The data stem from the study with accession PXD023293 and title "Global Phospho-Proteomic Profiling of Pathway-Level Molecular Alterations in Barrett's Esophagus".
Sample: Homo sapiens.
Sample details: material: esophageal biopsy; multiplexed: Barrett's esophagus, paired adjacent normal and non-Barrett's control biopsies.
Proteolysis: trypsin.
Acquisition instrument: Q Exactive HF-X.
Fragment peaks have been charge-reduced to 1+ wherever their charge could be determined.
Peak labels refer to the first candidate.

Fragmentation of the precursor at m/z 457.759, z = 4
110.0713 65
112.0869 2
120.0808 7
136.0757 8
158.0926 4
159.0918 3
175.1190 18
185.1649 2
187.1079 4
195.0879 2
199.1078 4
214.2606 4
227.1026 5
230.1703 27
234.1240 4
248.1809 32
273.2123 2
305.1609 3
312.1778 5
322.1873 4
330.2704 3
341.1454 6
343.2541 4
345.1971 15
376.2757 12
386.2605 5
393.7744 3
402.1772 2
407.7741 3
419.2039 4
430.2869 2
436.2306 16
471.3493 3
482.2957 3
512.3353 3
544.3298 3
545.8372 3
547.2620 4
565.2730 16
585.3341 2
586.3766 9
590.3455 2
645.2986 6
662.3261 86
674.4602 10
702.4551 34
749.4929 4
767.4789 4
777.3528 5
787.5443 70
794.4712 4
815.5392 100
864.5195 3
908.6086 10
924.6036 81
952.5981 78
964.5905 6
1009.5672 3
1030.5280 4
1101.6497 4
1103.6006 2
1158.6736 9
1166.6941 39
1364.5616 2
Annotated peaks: 815.5392: b3+; 662.3261: y5+; 924.6036: a4+; 952.5981: b4+; 787.5443: a3+; 110.0713: imm(H); 1166.6941: b6+; 702.4551: b2+; 230.1703: intact tag; 175.1190: y1+; 436.2306: y3+; 565.2730: y4+; 345.1971: b1+; 674.4602: a2+; 120.0808: imm(F); 645.2986: y5-NH3+; 341.1454: internal PEN; 777.3528: y6+; 227.1026: internal PE; 322.1873: y2+; 199.1078: internal PE-CO; 158.0926: y1-NH3+; 547.2620: y4-H2O+; 419.2039: y3-NH3+; 471.3493: internal K[TMT6plex]L; 305.1609: y2-NH3+; 112.0869: imm(R-NH3)
Top hit: [TMT6plex]-DK[TMT6plex]LHVDPENFR (prob. 99%)
Mods: a TMT 6/10/11-plex tag on the N-terminus and a TMT 6/10/11-plex tag on K2 | Calculated monoisotopic mass: 1827.0045 Da | Explained intensity: 80% | Cleavages seen: 10 of 10 | Stretches of unproven order: none